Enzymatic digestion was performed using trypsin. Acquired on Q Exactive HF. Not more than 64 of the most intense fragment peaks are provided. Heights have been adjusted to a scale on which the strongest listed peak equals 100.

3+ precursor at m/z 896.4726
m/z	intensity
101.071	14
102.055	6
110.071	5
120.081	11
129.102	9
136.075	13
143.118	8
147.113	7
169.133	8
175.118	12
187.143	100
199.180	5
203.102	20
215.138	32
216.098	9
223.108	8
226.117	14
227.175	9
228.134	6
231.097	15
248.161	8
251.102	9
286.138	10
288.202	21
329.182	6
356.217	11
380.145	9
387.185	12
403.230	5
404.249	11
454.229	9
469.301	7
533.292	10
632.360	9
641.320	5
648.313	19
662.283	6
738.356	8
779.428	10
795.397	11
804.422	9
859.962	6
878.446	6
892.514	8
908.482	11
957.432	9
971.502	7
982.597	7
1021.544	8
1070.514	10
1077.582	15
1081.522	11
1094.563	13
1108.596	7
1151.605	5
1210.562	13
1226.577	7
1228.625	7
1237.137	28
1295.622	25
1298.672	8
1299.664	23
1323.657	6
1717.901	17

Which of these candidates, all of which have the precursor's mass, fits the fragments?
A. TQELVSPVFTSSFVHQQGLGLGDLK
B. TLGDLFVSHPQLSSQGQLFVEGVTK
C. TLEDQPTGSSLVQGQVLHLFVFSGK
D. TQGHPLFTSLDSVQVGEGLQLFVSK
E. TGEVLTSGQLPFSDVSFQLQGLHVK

Option B: TLGDLFVSHPQLSSQGQLFVEGVTK. The b and y ion matches total 2 for A, 14 for B, 4 for C, 3 for D and 3 for E.

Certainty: very high
Assignments:
m/z 187.14: a2
m/z 215.14: b2
m/z 1237.14: y23++
m/z 1717.90: y16
m/z 1077.58: y10
m/z 226.12: int PQ
m/z 101.07: imm. Q
m/z 1094.56: y20++
m/z 387.19: b4
m/z 404.25: y4
m/z 120.08: imm. F
m/z 533.29: y5
m/z 286.14: int LGD
m/z 779.43: y7
m/z 129.10: y1-H2O
m/z 632.36: y6
m/z 216.10: int SQ
m/z 248.16: y2
m/z 892.51: y8
m/z 1228.63: y23-NH3++
m/z 971.50: y18++
m/z 147.11: y1
m/z 102.06: imm. E
m/z 329.18: int QLS
m/z 110.07: imm. H
m/z 641.32: int PQLSSQ
Probable second peptide in the scan: EFC[Carbamidomethyl]QTQC[Carbamidomethyl]DEPVPQLDFYEDIR/3 at m/z 897.06, with y1 175.12, y2 288.20, y3 403.23, y7 957.43, y8 1070.51, y10 1295.62